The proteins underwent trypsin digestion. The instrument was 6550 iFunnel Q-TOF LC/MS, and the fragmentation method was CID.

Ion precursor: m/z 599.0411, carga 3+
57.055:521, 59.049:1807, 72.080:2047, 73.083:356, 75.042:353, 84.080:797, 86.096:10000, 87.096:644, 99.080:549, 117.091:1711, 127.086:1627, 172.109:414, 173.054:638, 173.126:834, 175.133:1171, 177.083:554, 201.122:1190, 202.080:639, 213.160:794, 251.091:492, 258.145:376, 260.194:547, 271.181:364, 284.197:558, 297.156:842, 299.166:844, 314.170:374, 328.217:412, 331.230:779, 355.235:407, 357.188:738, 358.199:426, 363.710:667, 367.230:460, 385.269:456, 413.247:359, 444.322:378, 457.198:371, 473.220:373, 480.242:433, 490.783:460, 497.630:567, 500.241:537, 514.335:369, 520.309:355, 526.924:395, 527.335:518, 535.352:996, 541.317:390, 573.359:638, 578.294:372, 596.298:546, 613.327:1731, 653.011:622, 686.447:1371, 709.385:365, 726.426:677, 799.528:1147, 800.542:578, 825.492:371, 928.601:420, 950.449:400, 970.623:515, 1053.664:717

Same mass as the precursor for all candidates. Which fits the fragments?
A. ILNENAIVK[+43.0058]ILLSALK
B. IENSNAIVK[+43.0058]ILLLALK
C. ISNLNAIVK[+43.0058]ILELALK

C, i.e. ISNLNAIVK[+43.0058]ILELALK.

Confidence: strong
Annotated peaks:
- imm(V), 72.080
- imm(V) iso1, 73.083
- imm(K-NH3), 84.080
- imm(L/I), 86.096
- a2, 173.126
- b2, 201.122
- internal SN, 202.080
- internal IV, 213.160
- y2, 260.194
- internal AIV, 284.197
- b3-H2O, 297.156
- internal ELA, 314.170
- y3, 331.230
- y4, 444.322
- y9 2+, 535.352
- y5, 573.359
- b6-NH3, 596.298
- b6, 613.327
- y6, 686.447
- b7-NH3, 709.385
- b7, 726.426
- y7, 799.528
- b8, 825.492
- y8, 970.623